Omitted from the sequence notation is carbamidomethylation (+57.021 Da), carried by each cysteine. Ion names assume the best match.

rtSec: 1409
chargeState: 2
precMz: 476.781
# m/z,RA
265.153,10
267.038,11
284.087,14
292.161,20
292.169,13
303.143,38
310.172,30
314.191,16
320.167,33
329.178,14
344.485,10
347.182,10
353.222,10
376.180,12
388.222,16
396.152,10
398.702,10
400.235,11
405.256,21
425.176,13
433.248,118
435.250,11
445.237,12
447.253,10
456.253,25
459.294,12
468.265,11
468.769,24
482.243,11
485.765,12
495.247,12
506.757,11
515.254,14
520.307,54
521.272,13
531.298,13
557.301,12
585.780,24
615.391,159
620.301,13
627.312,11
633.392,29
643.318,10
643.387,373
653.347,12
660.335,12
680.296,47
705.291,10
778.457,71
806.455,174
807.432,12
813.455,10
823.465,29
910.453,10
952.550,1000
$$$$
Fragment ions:
  310.172 y(2) +YK
  520.307 y(4) +PL
  633.392 y(5) +I
  320.167 b(2) +YR
  433.248 b(3) +I
  643.387 b(5) +PL
  806.455 b(6) +Y
  292.161 y(2)-H2O
  303.143 b(2)-NH3
  292.169 a(2)
  405.256 a(3)
  615.391 a(5)
  778.457 a(6)
  468.265 p-NH3^2
  952.550 p
Ranking:
- YRIPLYK, fairly high, 95%
Modifications: none | Calculated monoisotopic mass: 951.5542 Da | Explained intensity: 79% | Bonds covered: 4 of 6 | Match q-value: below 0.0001 | Measured neutral mass: 951.547 Da | Stretches of unproven order: Y1-R2, P4-L5

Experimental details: Enzyme used for proteolysis: trypsin.